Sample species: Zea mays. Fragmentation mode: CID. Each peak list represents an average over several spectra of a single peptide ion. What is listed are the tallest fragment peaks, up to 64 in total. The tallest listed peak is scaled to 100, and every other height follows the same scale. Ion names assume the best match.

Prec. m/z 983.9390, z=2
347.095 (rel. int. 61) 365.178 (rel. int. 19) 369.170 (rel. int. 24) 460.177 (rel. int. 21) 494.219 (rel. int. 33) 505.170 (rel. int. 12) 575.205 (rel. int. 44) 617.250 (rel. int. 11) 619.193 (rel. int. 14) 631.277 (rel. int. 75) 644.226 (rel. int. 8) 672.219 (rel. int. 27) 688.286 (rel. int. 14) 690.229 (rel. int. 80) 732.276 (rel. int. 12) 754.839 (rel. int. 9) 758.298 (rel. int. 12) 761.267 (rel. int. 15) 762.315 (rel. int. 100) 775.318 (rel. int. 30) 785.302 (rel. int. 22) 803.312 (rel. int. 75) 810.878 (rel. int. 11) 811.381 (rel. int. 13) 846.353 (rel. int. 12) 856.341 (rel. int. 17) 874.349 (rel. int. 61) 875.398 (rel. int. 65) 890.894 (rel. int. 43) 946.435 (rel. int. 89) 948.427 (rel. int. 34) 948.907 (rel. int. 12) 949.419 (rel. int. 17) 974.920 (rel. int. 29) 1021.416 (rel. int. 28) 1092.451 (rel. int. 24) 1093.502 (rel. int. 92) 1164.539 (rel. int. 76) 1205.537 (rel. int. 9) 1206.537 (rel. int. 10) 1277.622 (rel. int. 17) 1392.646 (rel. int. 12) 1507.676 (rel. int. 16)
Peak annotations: y3+ +MSK (365.178) | y4+ +E (494.219) | y5+ +H (631.277) | y6+ +M (762.315) | y7+ +I (875.398) | y8+ +A (946.435) | y9+ +F (1093.502) | y10+ +A (1164.539) | y11+ +L (1277.622) | y12+ +D (1392.646) | y13+ +D (1507.676) | y14++ +L (810.878) | y15++ +C(cam) (890.894) | b3+ +ADC(cam) (347.095) | b4+ +L (460.177) | b5+ +D (575.205) | b6+ +D (690.229) | b7+ +L (803.312) | b8+ +A (874.349) | b9+ +F (1021.416) | b10+ +A (1092.451) | b11+ +I (1205.537) | b6-H2O+ (672.219) | b7-H2O+ (785.302) | b8-H2O+ (856.341) | a7+ (775.318) | a8+ (846.353) | p-H2O++ (974.920) | y14++ isotope (811.381) | b11+ isotope (1206.537)
Candidate sequences:
  ADC(cam)LDDLAFAIMHEMSK (prob. 0.99)
Calculated monoisotopic mass: 1965.8635 Da | Explained intensity: 86%